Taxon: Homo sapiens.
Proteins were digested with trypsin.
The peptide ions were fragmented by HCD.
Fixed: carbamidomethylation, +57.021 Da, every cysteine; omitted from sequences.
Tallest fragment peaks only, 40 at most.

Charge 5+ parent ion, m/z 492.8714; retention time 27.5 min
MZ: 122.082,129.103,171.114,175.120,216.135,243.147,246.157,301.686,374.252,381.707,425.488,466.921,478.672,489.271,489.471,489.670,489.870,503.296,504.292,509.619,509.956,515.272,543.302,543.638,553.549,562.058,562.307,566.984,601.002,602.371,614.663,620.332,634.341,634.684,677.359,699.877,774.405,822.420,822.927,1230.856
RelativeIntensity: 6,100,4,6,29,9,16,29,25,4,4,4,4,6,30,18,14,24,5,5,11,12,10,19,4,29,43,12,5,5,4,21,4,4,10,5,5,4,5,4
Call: SKSKETTATKNRVPSAGDVEKAR, 99%
Mods: none | Theoretical neutral mass: 2459.3092 Da | Error: +4.6 ppm | Bonds covered: 14 of 22 | Order taken from the database: S1-K2, S3-K4, N11-V13, P14-A16, G17-D18
Fragment assignments: 175.12 is y(1); 246.16 is y(2); 374.25 is y(3); 503.30 is y(4); 602.37 is y(5); 301.69 is y(5)^2; 774.41 is y(7); 515.27 is y(10)^2; 699.88 is y(13)^2; 466.92 is y(13)^3; 509.62 is y(14)^3; 543.30 is y(15)^3; 566.98 is y(16)^3; 634.34 is y(18)^3; 677.36 is y(19)^3; 216.14 is b(2); 381.71 is b(7)^2; 620.33 is b(18)^3; 243.15 is y(4)-H2O^2; 489.27 is prec-H2O^5; 489.47 is prec-NH3^5; 489.67 is prec-NH3^5+i; 489.87 is prec-NH3^5+2i; 543.64 is y(15)^3+i